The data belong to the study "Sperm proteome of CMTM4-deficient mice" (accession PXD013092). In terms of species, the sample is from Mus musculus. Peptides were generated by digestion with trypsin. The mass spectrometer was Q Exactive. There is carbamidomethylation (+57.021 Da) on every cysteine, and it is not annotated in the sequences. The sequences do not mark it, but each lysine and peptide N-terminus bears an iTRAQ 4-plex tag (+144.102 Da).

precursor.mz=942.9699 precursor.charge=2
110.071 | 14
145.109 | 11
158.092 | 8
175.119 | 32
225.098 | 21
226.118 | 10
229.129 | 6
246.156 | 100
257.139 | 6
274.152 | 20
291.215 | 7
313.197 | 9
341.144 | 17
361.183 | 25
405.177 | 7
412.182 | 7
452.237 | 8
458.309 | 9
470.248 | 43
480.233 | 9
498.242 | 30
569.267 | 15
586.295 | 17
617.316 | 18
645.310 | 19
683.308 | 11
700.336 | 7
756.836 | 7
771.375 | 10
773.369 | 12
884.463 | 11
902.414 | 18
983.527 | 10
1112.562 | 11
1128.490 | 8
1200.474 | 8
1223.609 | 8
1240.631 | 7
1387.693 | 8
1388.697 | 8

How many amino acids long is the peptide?
Peptide length = 15 residues.

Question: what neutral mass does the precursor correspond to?
Taking the proton mass 1.00728 off the m/z and then multiplying by 2 gives 1883.925 Da.

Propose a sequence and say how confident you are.
ESHFQEVLANPQDAR
Chance of being right: 99%

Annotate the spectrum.
175.119 (y1), 246.156 (y2), 586.295 (y5), 700.336 (y6), 771.375 (y7), 884.463 (y8), 983.527 (y9), 1112.562 (y10), 1240.631 (y11), 1387.693 (y12), 274.152 (b1), 361.183 (b2), 498.242 (b3), 645.310 (b4), 773.369 (b5), 902.414 (b6), 158.092 (y1-NH3), 229.129 (y2-NH3), 569.267 (y5-NH3), 683.308 (y6-NH3), 1223.609 (y11-NH3), 480.233 (b3-H2O), 470.248 (a3), 617.316 (a4), 225.098 (SH internal), 226.118 (PQ internal), 341.144 (PQD internal), 405.177 (FQE internal), 412.182 (PQDA internal), 110.071 (imm H), 145.109 (cleaved tag), 1388.697 (y12+i)

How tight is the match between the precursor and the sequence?
The calculated m/z is 942.9697, so the error is +0.3 ppm.

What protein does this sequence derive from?
Coiled-coil domain-containing protein 136 (Ccdc136, Q3TVA9), residues 649 to 663.

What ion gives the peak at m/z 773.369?
The annotation at m/z 773.369 is b5, which stands for the first 5 residues (ESHFQ), charge 1+.